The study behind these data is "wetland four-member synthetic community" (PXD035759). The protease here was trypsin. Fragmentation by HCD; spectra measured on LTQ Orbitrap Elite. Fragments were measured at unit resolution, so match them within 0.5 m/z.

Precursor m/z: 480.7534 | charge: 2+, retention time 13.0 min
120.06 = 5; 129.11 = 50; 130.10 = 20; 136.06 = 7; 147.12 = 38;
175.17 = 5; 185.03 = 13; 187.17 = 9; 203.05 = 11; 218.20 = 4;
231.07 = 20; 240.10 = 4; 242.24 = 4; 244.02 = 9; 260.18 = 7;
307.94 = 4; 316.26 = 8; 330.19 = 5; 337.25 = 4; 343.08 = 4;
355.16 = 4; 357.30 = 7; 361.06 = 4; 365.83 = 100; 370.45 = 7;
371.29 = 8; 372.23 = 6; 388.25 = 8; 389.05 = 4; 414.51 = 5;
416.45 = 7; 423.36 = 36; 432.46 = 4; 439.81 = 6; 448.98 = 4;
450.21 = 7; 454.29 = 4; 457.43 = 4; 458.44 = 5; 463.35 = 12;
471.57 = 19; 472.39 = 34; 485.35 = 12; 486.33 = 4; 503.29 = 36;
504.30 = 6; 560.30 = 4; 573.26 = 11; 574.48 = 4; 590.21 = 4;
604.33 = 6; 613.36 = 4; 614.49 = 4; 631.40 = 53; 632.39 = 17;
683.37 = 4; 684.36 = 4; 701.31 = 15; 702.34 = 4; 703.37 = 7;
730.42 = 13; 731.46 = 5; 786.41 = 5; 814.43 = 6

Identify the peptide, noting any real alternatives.
DDVKDQIK
Est. probability: 99%

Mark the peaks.
y1 at 147.12 | y2 at 260.18 | y3 at 388.25 | y4 at 503.29 | y5 at 631.40 | y6 at 730.42 | y6 2+ at 365.83 | y7 2+ at 423.36 | b2 at 231.07 | b3 at 330.19 | b5 at 573.26 | b6 at 701.31 | b7 at 814.43 | y1-H2O at 129.11 | y2-H2O at 242.24 | y3-NH3 at 371.29 | y4-H2O at 485.35 | y5-H2O at 613.36 | b6-H2O at 683.37 | b6-NH3 at 684.36 | a2 at 203.05 | a7 at 786.41 | p-H2O 2+ at 471.57 | y4 M+1 at 504.30 | y5 M+1 at 632.39 | b6 M+1 at 702.34 | y6 M+1 at 731.46

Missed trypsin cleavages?
Missed cleavages: 1; C-terminal to K4.